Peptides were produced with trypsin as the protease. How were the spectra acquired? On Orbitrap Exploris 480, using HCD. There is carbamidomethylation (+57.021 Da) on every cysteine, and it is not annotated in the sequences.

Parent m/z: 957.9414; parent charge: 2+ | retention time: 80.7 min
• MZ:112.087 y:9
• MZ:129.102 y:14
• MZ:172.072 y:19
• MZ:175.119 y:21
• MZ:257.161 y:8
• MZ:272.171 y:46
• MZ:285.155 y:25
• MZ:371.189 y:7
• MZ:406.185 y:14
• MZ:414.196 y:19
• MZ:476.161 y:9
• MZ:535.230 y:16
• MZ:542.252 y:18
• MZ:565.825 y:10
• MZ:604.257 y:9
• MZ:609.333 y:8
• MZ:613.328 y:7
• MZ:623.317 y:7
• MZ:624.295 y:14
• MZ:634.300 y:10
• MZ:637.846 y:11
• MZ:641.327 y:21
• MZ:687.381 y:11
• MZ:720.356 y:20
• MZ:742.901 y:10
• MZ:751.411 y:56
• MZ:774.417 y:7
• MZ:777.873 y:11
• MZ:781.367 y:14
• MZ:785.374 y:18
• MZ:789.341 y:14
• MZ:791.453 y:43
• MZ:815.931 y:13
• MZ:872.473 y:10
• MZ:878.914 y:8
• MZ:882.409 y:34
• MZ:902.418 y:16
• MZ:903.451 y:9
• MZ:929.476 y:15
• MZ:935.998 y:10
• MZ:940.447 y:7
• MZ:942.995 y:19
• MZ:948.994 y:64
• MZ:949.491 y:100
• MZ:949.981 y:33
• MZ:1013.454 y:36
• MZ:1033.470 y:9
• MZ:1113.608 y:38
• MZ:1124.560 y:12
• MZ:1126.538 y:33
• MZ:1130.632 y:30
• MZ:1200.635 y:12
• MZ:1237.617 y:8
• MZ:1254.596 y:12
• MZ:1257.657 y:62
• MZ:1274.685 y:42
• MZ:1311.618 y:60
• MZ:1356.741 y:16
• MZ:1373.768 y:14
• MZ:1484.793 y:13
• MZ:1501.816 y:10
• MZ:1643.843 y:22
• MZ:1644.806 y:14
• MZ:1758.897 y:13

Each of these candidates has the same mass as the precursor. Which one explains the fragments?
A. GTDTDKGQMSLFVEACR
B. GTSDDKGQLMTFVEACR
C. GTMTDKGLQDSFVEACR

B, i.e. GTSDDKGQLMTFVEACR. The number of matched b and y ions is 6 for A, 17 for B and 6 for C.

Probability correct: 0.99
Labelled peaks: 175.119 is y1 | 406.185 is y3 | 535.230 is y4 | 634.300 is y5 | 781.367 is y6 | 882.409 is y7 | 1013.454 is y8 | 1126.538 is y9 | 1254.596 is y10 | 1311.618 is y11 | 720.356 is y12 2+ | 777.873 is y13 2+ | 476.161 is b5 | 604.257 is b6 | 789.341 is b8 | 902.418 is b9 | 1033.470 is b10 | 112.087 is imm R-NH3
Likely interfering peptide: GNIEQVGSPLELYSRPR, 2+, precursor 958.01. Ions: 172.072 is b2 | 272.171 is y2 | 285.155 is b3 | 414.196 is b4 | 641.327 is b6 | 785.374 is b8 | 791.453 is y6 | 1124.560 is b11 | 1130.632 is y9 | 1274.685 is y11 | 1501.816 is y13 | 1643.843 is b15